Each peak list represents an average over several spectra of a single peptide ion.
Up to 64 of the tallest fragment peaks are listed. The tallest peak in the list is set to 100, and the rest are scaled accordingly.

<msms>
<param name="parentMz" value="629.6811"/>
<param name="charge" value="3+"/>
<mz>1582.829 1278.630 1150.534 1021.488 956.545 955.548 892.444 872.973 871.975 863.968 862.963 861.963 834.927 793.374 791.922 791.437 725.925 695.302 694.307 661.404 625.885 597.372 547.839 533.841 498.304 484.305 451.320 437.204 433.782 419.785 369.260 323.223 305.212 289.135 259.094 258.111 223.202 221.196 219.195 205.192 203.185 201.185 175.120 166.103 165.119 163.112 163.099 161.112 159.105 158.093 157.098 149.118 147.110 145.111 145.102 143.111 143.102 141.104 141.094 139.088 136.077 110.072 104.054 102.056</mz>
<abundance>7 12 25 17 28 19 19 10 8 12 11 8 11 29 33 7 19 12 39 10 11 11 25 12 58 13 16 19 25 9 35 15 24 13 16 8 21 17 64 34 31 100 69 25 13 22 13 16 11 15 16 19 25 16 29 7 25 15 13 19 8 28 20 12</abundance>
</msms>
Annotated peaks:
y1 +R	175.12
y3 +MM	437.20
y6 +GAE	694.31
y7 +V	793.37
y8 +V	892.44
y9 +E	1021.49
y10 +E	1150.53
b1++ +(itraq8)-K(itraq8)	369.26
b2++ +E	433.78
b3++ +E	498.30
b4++ +V	547.84
b5++ +V	597.37
b6++ +G	625.89
b7++ +A	661.40
b8++ +E	725.93
b9++ +M	791.44
y1-NH3	158.09
y2-NH3	289.14
internal GAE	258.11
immonium E	102.06
immonium M	104.05
cleaved tag	305.21
y6 isotope	695.30
Top hit: (itraq8)-K(itraq8)EEVVGAEMMR 99%
Theoretical neutral mass: 1886.0215 Da
Cleavages seen: 10 of 10
Taxon: Escherichia coli

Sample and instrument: The sample comes from Escherichia coli. Fragmentation | HCD.